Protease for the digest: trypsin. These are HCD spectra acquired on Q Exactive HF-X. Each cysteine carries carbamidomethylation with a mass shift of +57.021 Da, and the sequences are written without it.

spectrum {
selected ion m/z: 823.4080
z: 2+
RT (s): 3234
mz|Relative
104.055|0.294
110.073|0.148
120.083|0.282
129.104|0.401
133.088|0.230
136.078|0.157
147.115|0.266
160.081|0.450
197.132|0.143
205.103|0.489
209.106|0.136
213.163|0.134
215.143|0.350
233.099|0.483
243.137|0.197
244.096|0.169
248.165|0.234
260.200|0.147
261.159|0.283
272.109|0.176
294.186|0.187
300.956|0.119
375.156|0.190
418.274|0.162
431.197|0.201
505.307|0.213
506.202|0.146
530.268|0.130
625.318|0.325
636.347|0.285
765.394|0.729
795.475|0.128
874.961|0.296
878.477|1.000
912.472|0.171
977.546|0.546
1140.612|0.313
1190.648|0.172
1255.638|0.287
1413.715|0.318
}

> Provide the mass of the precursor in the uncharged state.
1644.801 Da, which is the difference m/z − 1.00728 multiplied by 2.

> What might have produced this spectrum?
  MTGTDYVIEMSGITK 0.99

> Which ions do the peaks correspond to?
immonium M 104.055, y1-18 129.104, immonium Y 136.078, y1 147.115, int(IT-18) 197.132, a2 205.103, int(VI) 213.163, int(IT) 215.143, b2 233.099, int(IE) 243.137, y2 248.165, b3-18 272.109, int(TGTD) 375.156, y4 418.274, y5 505.307, b5 506.202, y6 636.347, y7 765.394, y8 878.477, y9 977.546, y10 1140.612, y11 1255.638, y13 1413.715